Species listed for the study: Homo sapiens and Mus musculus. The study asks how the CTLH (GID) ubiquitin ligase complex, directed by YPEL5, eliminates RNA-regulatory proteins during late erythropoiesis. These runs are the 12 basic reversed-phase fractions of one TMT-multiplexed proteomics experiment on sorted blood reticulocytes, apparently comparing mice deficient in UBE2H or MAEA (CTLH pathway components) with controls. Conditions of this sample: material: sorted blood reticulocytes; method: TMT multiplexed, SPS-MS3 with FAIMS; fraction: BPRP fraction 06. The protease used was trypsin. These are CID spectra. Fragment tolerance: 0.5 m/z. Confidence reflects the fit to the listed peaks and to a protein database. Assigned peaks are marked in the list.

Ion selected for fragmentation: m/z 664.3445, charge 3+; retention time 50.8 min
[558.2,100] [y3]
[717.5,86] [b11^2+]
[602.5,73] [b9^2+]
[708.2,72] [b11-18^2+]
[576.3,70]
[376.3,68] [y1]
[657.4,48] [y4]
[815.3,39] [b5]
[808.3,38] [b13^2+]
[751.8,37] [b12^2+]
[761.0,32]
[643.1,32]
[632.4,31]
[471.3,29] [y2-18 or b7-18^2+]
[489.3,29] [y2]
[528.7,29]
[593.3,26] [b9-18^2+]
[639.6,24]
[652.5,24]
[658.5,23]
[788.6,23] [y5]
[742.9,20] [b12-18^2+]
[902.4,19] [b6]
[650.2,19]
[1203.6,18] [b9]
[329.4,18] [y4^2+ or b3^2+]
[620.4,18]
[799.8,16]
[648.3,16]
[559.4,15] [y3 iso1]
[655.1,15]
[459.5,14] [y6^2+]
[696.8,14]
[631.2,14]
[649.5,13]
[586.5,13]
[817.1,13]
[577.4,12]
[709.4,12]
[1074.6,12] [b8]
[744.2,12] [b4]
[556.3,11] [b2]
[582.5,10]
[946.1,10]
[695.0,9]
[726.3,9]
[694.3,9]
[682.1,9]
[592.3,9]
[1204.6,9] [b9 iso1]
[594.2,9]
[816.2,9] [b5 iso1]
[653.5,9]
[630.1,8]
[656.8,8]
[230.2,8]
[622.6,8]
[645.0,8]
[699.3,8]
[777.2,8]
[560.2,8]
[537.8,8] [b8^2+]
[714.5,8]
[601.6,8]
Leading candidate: [TMT6plex]-YYTSASGDEMVS[Dehydrated]LK[TMT6plex]
P(correct): 70%
Runners-up: none in contention